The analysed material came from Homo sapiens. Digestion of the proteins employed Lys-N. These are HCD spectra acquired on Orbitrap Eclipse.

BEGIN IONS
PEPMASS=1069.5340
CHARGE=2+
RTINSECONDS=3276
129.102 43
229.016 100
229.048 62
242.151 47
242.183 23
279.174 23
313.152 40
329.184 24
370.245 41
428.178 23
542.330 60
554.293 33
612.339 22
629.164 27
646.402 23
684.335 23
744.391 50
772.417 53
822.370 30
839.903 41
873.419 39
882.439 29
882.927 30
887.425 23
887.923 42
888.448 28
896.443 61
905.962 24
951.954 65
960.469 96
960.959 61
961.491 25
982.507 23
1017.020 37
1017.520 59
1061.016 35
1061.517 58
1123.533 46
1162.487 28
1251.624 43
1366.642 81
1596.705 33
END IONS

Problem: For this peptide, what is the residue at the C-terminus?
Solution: Serine, i.e. S.

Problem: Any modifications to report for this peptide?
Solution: No modifications to list.

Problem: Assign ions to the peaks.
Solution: 772.417 = y7, 242.183 = b2, 370.245 = b3, 542.330 = b5, 744.391 = b7, 873.419 = b8, 960.469 = b9, 1123.533 = b10, 1251.624 = b11, 1366.642 = b12, 839.903 = b15²⁺, 896.443 = b16²⁺, 1017.020 = b18²⁺, 329.184 = y3-H2O, 612.339 = b6-NH3, 887.425 = b16-H2O²⁺, 887.923 = b16-NH3²⁺, 951.954 = b17-NH3²⁺, 1061.016 = prec-NH3²⁺, 242.151 = int(LQ), 313.152 = int(PTN), 428.178 = int(DPTN), 554.293 = int(PTNIQ), 1017.520 = b18²⁺ iso1, 1061.517 = prec-NH3²⁺ iso1

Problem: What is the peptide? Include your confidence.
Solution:
- KLQTASDESYKDPTNIQLS (0.99)

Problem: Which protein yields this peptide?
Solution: Isoform 2 of Spectrin alpha chain, non-erythrocytic 1 (SPTAN1, Q13813-2), residues 1570 to 1588.

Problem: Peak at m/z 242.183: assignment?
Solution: The peak at m/z 242.183 is assigned to b2, which represents the first 2 residues (KL), charge 1+.